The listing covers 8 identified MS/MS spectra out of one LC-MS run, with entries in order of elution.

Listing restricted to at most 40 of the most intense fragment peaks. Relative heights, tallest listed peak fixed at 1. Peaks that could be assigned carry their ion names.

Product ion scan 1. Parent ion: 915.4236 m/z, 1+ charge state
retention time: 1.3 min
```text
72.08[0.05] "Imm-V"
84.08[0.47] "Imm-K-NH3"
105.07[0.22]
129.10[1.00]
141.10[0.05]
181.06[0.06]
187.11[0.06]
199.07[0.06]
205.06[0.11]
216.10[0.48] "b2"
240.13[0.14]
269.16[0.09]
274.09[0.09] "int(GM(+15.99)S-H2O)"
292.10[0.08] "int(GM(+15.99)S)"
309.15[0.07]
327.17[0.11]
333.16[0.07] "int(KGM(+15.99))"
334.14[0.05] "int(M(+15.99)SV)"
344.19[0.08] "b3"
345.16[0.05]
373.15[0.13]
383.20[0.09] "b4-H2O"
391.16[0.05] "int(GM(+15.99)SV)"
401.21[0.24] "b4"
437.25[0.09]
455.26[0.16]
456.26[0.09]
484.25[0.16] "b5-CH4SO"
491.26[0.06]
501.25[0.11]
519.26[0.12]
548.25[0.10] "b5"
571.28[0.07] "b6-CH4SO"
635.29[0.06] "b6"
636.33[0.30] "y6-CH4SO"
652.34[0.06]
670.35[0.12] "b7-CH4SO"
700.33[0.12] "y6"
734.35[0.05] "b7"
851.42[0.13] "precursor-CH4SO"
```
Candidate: SQKGM(+15.99)SVY
Match probability: 0.99

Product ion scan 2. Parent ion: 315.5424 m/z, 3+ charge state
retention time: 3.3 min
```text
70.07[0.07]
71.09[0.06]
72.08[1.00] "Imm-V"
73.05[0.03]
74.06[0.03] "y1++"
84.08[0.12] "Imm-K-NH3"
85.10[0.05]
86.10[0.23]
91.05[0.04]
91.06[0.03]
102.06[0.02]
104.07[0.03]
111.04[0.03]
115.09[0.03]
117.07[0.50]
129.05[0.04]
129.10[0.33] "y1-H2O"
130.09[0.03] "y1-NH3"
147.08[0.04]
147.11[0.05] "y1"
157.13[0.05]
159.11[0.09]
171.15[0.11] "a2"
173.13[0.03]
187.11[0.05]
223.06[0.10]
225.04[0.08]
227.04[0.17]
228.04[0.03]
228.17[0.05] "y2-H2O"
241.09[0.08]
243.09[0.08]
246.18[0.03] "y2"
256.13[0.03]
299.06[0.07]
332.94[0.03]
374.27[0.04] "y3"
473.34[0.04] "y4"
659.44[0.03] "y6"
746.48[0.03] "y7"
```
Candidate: VVSSVVKVK
Match probability: 0.99

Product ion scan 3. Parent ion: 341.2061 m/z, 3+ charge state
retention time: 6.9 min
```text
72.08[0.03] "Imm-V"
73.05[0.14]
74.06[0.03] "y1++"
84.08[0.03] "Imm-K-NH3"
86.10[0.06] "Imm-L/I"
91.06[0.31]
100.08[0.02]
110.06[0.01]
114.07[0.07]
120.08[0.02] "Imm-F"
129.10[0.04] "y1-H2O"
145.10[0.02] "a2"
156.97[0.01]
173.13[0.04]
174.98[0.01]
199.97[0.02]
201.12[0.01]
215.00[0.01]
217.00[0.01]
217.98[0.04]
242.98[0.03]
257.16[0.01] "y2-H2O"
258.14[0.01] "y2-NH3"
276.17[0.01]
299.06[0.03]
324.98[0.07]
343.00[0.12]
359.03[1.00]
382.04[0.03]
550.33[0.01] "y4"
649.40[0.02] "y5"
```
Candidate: ATSLVFKQK
Match probability: 0.90

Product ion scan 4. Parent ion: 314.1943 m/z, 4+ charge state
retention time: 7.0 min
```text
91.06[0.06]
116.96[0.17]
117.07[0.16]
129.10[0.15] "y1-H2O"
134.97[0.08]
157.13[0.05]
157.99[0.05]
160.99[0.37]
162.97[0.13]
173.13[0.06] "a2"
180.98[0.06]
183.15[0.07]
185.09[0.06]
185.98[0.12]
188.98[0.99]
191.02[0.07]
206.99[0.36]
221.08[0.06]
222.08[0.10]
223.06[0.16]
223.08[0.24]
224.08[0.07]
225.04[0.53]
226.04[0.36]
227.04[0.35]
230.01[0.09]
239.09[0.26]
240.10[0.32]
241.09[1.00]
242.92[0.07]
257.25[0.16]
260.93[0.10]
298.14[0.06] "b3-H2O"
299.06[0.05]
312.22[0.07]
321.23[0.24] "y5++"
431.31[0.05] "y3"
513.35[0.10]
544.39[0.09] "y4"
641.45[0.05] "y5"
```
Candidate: VTDPSIPIRKK
Match probability: 0.90

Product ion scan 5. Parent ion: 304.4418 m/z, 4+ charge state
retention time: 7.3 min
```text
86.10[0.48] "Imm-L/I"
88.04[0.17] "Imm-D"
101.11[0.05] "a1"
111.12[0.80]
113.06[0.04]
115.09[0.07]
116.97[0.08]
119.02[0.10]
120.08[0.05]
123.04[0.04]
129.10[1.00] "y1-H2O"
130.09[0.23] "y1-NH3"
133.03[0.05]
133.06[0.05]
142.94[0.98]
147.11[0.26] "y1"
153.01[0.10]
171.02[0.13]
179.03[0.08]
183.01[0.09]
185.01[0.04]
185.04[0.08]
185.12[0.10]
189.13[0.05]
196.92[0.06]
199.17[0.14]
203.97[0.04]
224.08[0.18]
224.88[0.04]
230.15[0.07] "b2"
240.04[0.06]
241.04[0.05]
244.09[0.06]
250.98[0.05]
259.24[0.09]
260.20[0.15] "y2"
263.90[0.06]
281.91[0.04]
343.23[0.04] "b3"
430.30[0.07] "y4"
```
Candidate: KTLDQAKAVLK
Match probability: 0.99

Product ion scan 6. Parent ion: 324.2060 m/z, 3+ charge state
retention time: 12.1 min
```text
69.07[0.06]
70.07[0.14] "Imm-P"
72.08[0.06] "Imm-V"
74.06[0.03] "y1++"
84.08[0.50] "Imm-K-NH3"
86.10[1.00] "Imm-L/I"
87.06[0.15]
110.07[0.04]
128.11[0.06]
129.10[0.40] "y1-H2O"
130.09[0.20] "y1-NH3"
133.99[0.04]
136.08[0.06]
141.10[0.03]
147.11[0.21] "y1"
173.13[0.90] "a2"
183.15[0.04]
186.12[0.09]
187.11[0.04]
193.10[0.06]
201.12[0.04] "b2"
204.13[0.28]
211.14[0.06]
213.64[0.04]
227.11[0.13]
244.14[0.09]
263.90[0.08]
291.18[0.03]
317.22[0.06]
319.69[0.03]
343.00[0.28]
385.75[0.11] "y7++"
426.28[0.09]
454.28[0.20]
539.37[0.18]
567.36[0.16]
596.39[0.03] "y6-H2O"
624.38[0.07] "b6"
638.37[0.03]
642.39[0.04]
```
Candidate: SLRVPASLK
Match probability: 0.90

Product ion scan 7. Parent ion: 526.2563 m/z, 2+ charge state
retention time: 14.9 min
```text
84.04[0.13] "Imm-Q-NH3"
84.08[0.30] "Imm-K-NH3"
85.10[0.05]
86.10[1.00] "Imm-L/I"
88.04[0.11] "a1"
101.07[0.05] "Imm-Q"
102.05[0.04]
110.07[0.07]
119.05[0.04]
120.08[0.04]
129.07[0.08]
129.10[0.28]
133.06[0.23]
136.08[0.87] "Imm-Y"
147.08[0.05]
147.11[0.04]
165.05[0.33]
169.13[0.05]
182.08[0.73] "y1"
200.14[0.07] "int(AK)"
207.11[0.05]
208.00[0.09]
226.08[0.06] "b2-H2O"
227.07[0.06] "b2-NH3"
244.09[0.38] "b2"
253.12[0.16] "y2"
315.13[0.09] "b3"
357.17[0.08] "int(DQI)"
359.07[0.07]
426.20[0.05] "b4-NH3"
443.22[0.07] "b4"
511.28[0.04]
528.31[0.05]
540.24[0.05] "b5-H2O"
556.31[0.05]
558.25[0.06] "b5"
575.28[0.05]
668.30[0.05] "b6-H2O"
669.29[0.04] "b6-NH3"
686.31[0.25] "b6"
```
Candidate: DQAKDQIAY
Match probability: 0.99

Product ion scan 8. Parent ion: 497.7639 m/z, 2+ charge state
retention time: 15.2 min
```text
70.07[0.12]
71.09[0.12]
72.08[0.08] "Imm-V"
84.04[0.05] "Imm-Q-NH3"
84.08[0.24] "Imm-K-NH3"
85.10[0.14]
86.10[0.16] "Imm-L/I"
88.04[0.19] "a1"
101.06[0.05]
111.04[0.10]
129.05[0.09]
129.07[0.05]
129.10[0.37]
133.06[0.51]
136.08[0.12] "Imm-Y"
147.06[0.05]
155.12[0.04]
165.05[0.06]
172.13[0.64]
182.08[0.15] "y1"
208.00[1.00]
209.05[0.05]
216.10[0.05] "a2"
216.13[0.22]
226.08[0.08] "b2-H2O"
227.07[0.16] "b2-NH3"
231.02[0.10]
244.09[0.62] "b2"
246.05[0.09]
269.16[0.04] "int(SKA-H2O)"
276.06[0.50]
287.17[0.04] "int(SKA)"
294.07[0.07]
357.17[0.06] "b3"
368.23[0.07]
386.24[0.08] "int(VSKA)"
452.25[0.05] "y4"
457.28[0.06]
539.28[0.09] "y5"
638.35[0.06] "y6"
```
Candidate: DQIVSKAAY
Match probability: 0.99

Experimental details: The sample is from Homo sapiens. Conditions of this sample: material: kidney tumour tissue; clinical group: renal cell carcinoma; extract: HLA class I immunopeptides (W6/32 immunoprecipitation); fraction: 11. Data were acquired on peptides that had not been treated with a protease. Instrument | Q Exactive HF.